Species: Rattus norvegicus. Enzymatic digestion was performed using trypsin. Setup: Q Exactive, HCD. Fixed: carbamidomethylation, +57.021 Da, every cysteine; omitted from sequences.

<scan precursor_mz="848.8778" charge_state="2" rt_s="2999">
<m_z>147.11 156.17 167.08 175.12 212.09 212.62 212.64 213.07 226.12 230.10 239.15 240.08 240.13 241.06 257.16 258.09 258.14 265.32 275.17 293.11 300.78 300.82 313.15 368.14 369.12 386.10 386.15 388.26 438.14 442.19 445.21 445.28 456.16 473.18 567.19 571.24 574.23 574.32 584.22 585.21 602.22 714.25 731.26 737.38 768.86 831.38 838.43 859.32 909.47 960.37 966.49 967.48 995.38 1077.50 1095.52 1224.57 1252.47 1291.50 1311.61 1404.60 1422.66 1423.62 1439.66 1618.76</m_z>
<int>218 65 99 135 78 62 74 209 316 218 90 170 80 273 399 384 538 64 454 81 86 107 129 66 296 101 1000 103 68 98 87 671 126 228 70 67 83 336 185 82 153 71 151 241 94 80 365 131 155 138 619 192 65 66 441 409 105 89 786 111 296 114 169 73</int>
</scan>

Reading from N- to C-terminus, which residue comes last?
Lysine [K].

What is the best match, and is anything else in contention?
CPQSEEGATYEGIQK
Estimated confidence: 99%

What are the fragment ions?
y1 at 147.11 | internal PQ at 226.12 | a2 at 230.10 | b2-H2O at 240.08 | y2-H2O at 257.16 | b2 at 258.09 | y2-NH3 at 258.14 | y2 at 275.17 | internal YE at 293.11 | internal PQS at 313.15 | b3-H2O at 368.14 | b3-NH3 at 369.12 | b3 at 386.15 | y3 at 388.26 | internal PQSE at 442.19 | y4 at 445.28 | b4-NH3 at 456.16 | b4 at 473.18 | internal PQSEE at 571.24 | a5 at 574.23 | y5 at 574.32 | b5-H2O at 584.22 | b5 at 602.22 | b6-NH3 at 714.25 | b6 at 731.26 | y6 at 737.38 | y14++ at 768.86 | y7 at 838.43 | b8 at 859.32 | y8 at 909.47 | b9 at 960.37 | y9 at 966.49 | y10 at 1095.52 | y11 at 1224.57 | b11 at 1252.47 | b12-H2O at 1291.50 | y12 at 1311.61 | y13-NH3 at 1422.66 | y13 at 1439.66

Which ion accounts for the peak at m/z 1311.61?
The ion observed at m/z 1311.61 is y12. It represents the last 12 residues (SEEGATYEGIQK), charge 1+.

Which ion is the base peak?
The peak at m/z 386.15 belongs to b3, i.e. the first 3 residues (CPQ), charge 1+.

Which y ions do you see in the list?
y1, y2, y3, y4, y5, y6, y7, y8, y9, y10, y11, y12, y13 and y14.

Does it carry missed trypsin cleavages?
There are none.